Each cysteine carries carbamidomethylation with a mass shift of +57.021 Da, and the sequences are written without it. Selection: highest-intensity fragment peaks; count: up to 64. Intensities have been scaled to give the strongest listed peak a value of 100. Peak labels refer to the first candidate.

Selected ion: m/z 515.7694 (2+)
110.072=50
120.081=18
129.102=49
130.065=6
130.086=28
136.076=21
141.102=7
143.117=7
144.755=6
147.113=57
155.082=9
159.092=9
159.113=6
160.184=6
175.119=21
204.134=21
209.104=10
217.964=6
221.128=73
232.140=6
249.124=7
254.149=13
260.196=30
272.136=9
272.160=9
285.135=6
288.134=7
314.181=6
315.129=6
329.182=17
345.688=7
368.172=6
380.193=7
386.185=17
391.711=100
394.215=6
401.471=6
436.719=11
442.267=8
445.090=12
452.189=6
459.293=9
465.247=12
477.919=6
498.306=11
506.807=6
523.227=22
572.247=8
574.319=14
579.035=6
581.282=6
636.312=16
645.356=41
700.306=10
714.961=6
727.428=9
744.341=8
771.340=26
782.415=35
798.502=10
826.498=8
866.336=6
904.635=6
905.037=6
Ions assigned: 110.072: imm H, 120.081: imm F, 129.102: y1-H2O, 130.086: y1-NH3, 147.113: y1, 209.104: internal HA, 221.128: a2, 249.124: b2, 260.196: y2, 285.135: internal FH, 315.129: internal ADQ, 368.172: b3-H2O, 386.185: b3, 391.711: y7^2+, 442.267: y4-NH3, 452.189: internal HADQ, 459.293: y4, 465.247: y8^2+, 572.247: b5, 574.319: y5, 645.356: y6, 700.306: b6, 771.340: b7, 782.415: y7
Likeliest peptide: TFHADQAIK
Confidence: 99%
Could also be: none
Modifications: none | Formula: C46H71N13O14 | Calculated monoisotopic mass: 1029.5243 Da | Precursor mass error: -0.1 ppm | Bond coverage: 8 of 8 | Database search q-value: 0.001 | Source protein: Succinate--CoA ligase [ADP-forming] subunit alpha, mitochondrial (A0A0F7SM56) | Location: 52-60 | Protein's organism: Phaffia rhodozyma | Specificity: one end was not made by the enzyme | Order not shown by the fragments: none

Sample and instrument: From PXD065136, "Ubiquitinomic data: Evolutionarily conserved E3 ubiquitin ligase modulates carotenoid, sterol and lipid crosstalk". Derived from Phaffia rhodozyma. The sample: strain: CBS 6938; genotype: wild type; material: cells; time: 12 h culture; extract: K-ε-GG ubiquitin remnant peptide enrichment. Proteolysis was carried out with trypsin. Fragmentation was carried out by HCD, with Q Exactive HF-X as the instrument.